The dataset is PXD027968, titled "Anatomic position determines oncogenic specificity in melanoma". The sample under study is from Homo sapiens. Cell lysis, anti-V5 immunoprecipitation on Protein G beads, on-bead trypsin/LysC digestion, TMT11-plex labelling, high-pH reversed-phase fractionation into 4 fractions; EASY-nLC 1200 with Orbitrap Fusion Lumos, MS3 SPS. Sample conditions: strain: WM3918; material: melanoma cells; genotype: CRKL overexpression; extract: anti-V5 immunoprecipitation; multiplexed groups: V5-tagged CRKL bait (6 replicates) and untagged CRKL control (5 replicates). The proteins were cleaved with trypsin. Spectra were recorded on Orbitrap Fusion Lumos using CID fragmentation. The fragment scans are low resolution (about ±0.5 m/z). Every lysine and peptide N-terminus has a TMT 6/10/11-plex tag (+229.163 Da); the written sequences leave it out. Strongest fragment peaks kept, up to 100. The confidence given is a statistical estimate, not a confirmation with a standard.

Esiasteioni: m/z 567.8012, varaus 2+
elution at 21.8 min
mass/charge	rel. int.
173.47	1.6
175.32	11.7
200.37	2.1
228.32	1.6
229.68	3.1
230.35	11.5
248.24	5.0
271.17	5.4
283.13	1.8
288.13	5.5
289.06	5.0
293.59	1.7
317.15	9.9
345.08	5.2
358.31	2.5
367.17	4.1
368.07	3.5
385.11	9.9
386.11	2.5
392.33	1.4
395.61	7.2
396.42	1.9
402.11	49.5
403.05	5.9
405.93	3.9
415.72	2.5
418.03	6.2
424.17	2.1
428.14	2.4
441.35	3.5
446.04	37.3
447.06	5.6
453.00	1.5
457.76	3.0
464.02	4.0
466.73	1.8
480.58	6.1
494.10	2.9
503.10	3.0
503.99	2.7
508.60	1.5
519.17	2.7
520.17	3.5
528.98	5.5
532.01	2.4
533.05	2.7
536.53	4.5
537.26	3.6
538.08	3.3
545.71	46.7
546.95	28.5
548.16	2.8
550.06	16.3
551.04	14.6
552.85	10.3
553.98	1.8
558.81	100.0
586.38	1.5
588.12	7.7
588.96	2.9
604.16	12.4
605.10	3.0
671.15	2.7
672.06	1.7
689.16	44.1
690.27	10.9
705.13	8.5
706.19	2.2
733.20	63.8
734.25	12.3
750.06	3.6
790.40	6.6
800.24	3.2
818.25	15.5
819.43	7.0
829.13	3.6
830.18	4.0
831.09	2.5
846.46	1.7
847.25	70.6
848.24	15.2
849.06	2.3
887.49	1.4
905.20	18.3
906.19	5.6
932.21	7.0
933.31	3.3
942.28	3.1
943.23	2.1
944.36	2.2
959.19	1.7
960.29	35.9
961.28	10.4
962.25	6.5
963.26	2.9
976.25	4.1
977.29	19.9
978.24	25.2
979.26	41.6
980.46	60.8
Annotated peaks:
| m/z | ion |
|---|---|
| 558.81 | precursor-H2O^2+ |
| 847.25 | b6 |
| 733.20 | b5 |
| 402.11 | y3 |
| 689.16 | y6 |
| 446.04 | b2 |
| 960.29 | b7 |
| 818.25 | y7 |
| 848.24 | b6 isotope |
| 604.16 | b4 |
| 734.25 | b5 isotope |
| 690.27 | y6 isotope |
| 961.28 | b7 isotope |
| 385.11 | y3-NH3 |
| 317.15 | b1 |
| 588.12 | y5 |
| 819.43 | y7 isotope |
| 418.03 | a2 |
| 403.05 | y3 isotope |
| 447.06 | b2 isotope |
| 288.13 | y2 |
| 830.18 | b6-NH3 |
| 800.24 | y7-H2O |
| 942.28 | b7-H2O |
| 605.10 | b4 isotope |
| 588.96 | y5 isotope |
| 519.17 | a3 |
| 831.09 | b6-NH3 isotope |
| 386.11 | y3-NH3 isotope |
| 428.14 | b2-H2O |
Sequences that fit:
1. SETGENIR 0.99
Modified residues: only the fixed ones | Elemental formula: C43[13C]4H80N13[15N]O18 | Precursor mass error: -0.1 ppm | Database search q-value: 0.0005 | Taxon: Homo sapiens | Neutral mass: 1133.588 Da | Specificity: one end was not made by the enzyme